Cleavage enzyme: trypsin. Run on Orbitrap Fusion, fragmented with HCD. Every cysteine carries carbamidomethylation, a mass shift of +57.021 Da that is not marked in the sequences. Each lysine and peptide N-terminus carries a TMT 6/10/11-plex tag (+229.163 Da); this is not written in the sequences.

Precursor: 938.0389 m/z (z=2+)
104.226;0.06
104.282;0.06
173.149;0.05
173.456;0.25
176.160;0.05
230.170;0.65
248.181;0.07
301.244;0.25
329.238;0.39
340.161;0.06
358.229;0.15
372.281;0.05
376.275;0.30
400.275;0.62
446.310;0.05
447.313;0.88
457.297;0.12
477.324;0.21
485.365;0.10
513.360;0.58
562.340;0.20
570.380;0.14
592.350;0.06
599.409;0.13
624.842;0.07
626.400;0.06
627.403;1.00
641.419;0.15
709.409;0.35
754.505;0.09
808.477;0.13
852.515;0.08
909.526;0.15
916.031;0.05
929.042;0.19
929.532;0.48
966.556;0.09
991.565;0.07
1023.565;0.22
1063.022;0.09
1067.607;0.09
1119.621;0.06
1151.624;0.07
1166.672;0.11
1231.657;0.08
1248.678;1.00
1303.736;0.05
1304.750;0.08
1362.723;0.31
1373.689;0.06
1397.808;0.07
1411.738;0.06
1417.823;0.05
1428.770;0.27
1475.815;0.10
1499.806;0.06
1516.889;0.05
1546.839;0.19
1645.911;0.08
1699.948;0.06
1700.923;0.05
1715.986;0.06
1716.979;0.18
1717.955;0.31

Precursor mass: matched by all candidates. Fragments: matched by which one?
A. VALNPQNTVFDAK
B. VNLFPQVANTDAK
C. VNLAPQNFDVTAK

Option A, VALNPQNTVFDAK.

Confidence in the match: 99%
Labelled peaks: y9 1248.678 | b4 627.403 | y2 447.313 | intact tag 230.170 | b2 400.275 | b3 513.360 | parent-NH3++ 929.532 | b1 329.238 | y4 709.409 | y10 1362.723 | y1 376.275 | b11 1428.770 | a1 301.244 | y7 1023.565 | y3 562.340 | y12 1546.839 | parent-H2O++ 929.042 | y6 909.526 | y5 808.477 | a4 599.409 | b9 1166.672 | a3 485.365 | y11 1475.815 | b7 966.556 | b8 1067.607 | b6 852.515 | y9-NH3 1231.657 | y9++ 624.842 | y8 1151.624 | b12 1499.806 | b11-NH3 1411.738 | int NPQ 340.161 | a2 372.281